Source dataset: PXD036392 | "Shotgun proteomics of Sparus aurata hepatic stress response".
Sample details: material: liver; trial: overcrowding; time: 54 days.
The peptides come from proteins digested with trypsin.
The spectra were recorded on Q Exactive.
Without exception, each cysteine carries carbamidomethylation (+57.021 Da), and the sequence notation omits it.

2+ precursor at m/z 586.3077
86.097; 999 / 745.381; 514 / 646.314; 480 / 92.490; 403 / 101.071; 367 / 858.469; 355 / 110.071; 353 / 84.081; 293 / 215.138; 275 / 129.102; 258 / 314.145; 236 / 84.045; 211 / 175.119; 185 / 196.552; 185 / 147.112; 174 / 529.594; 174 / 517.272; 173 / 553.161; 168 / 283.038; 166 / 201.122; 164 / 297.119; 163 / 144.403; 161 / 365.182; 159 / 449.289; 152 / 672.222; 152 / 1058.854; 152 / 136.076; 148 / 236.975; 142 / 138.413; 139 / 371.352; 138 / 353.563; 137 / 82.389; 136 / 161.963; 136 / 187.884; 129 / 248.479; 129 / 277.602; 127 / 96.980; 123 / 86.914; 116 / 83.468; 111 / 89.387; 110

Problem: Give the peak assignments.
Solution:
175.119 y1
517.272 y5
646.314 y6
745.381 y7
858.469 y8
314.145 b3
297.119 b3-NH3
84.045 immonium E-H2O
86.097 immonium L/I
101.071 immonium Q

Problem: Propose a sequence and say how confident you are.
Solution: ANQLVEEAAAR
Confidence: near certain, 99%